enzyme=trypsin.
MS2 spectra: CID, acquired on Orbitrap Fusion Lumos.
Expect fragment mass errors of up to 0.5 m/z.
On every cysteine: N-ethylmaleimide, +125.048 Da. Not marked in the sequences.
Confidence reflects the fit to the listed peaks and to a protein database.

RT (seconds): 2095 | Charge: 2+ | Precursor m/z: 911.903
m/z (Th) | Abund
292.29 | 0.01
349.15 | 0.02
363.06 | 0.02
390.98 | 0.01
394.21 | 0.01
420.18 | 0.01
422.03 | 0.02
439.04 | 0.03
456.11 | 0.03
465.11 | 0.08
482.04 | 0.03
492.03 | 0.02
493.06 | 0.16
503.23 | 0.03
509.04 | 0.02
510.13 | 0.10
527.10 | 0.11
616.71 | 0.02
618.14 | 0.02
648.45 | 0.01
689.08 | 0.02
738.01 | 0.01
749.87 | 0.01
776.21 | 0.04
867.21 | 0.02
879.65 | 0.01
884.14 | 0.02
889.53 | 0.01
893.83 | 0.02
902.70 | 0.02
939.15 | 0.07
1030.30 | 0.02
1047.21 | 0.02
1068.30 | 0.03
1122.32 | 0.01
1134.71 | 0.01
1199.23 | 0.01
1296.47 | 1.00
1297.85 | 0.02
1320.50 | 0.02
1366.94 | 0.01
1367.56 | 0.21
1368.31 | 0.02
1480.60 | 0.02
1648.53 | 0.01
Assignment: GGNNLAPMEYSADEQAR (prob. 0.99)
Elemental formula: C74H115N23O29S
Theoretical neutral mass: 1821.7952 Da
Share of listed intensity explained: 75%
Cleavages seen: 8 of 16
Observed mass: 1821.791 Da
Fragment matches: {"503.23": "y4", "618.14": "y5", "776.21": "y7", "939.15": "y8", "1068.30": "y9", "1296.47": "y11", "1367.56": "y12", "456.11": "b5", "527.10": "b6", "884.14": "b9", "1047.21": "b10", "1320.50": "b13", "1648.53": "b16", "439.04": "b5-NH3", "509.04": "b6-H2O", "510.13": "b6-NH3", "867.21": "b9-NH3", "1030.30": "b10-NH3", "902.70": "prec-H2O^2"}